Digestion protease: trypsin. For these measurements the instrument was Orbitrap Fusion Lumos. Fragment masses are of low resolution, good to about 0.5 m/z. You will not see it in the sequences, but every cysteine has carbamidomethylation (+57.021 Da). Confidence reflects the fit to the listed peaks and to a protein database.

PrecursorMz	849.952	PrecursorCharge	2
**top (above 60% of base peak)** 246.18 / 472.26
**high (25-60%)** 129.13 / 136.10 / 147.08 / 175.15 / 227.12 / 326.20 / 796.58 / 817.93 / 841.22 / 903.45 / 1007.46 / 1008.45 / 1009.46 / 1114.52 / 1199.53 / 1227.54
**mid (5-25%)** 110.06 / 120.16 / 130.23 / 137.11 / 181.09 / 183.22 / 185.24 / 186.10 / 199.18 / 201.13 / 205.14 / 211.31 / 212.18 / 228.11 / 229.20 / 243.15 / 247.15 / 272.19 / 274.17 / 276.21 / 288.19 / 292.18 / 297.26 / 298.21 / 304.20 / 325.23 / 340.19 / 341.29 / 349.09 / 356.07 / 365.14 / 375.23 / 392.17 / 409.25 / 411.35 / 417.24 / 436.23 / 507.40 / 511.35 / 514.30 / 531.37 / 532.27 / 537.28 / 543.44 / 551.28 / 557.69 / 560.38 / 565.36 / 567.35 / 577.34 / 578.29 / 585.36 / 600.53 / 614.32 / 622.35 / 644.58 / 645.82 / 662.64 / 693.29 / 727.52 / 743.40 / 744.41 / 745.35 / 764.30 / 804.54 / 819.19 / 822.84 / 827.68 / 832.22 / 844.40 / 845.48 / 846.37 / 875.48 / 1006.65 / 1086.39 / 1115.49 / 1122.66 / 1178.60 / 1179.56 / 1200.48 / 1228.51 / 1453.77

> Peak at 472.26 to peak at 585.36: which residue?
That is a gap of 113.10, so it matches leucine or isoleucine (L/I) (residue mass 113.08).

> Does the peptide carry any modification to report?
The answer is no.

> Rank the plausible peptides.
FGCATRPIPNLPEVK
P(correct): 99%

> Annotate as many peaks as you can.
129.13: y1-H2O
147.08: y1
205.14: b2
246.18: y2
365.14: b3
375.23: y3
436.23: b4
472.26: y4
537.28: b5
567.35: y5-H2O
585.36: y5
614.32: b11(2+)
693.29: b6
727.52: b13(2+)
796.58: y7
841.22: prec-H2O(2+)
875.48: a8
903.45: b8
1006.65: y9
1114.52: b10
1115.49: b10+i
1227.54: b11
1228.51: b11+i
1453.77: b13